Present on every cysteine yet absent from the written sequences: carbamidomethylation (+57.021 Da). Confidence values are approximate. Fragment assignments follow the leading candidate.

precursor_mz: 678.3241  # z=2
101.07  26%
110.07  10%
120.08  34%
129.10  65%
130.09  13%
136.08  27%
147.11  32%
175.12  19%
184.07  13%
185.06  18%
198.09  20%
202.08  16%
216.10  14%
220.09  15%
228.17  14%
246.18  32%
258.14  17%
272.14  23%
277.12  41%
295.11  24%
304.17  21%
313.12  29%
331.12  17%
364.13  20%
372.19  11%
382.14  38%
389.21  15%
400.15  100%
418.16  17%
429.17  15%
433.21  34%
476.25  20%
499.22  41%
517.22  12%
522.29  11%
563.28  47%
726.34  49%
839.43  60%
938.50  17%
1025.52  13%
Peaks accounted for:
147.11	y1 +K
389.21	y3 +NQ
476.25	y4 +S
563.28	y5 +S
726.34	y6 +Y
839.43	y7 +L
938.50	y8 +V
1025.52	y9 +S
331.12	b3 +[Formyl]-SSQ
418.16	b4 +S
517.22	b5 +V
129.10	y1-18
130.09	y1-17
258.14	y2-17
372.19	y3-17
185.06	b2-18
313.12	b3-18
400.15	b4-18
499.22	b5-18
184.07	SN-18 internal
198.09	SQ-18 internal
202.08	SN internal
216.10	SQ internal
101.07	Q immonium
136.08	Y immonium
Interpretation: [Formyl]-SSQSVLYSSNQK (prob. 0.75); alternatively S[Formyl]SQSVLYSSNQK (prob. 0.05); alternatively SS[Formyl]QSVLYSSNQK (prob. 0.05)
The site of the modification is ambiguous.
Neutral mass: 1354.634 Da

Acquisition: Protein digestion was performed with trypsin. Instrument: Q Exactive HF, HCD.